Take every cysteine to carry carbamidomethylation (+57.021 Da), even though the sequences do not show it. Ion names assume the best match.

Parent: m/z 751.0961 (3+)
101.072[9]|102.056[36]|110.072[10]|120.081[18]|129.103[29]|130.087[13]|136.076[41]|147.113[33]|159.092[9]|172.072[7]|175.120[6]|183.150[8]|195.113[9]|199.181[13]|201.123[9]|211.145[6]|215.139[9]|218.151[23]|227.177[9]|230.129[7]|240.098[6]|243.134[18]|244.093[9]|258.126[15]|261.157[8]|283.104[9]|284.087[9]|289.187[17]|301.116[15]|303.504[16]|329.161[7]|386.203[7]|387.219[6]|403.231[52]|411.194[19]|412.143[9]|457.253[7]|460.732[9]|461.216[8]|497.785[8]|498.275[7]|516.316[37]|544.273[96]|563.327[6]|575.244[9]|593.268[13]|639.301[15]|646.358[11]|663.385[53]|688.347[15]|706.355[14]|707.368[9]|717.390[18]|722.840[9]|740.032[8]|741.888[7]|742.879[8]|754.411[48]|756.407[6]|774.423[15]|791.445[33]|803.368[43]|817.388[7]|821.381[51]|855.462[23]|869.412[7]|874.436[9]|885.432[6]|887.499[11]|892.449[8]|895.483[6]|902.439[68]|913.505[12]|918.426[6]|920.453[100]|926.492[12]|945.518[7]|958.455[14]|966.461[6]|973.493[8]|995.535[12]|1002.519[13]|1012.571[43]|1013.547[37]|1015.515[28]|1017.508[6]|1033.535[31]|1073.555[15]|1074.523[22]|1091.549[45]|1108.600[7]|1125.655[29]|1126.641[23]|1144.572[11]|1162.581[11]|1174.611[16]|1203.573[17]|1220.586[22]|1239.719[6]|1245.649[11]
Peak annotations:
  147.113 y1 +K
  544.273 y5
  754.411 y7 +PI
  855.462 y8 +T
  926.492 y9 +A
  913.505 b9
  457.253 b9²⁺
  1012.571 b10 +V
  1125.655 b11 +I
  563.327 b11²⁺
  663.385 b13²⁺ +IS
  129.103 y1-H2O
  130.087 y1-NH3
  1108.600 y11-H2O
  211.145 b2-NH3
  895.483 b9-H2O
  995.535 b10-NH3
  497.785 b10-H2O²⁺
  498.275 b10-NH3²⁺
  244.093 int(AGD)
  283.104 int(GNE-H2O)
  301.116 int(GNE)
  102.056 imm(E)
First choice: KVDILAGDTVIISATPIPGNEK (strong)
Modified residues: none
Calculated monoisotopic mass: 2250.2471 Da
Mass error: +8.6 ppm
Intensity explained: 29%
Backbone bonds with an ion: 8 of 21
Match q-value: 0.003
From protein: Ribonuclease J (rnj, A0ABT6TJX5)
Residues: 320-341
Measured neutral mass: 2250.266 Da
Order not fixed by the main ion series: K1-T9, I12-S13, P16-I17, P18-E21

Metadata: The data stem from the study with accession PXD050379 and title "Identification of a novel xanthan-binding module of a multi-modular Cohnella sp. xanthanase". Sampled organism(s): Cohnella sp. Sample details: strain: 56 VKM B-36720; genome: JAZDQE000000000; material: culture supernatant (secretome); extract: in-gel tryptic digest. Digestion of the proteins employed trypsin. Spectra were recorded on Q Exactive HF using HCD fragmentation.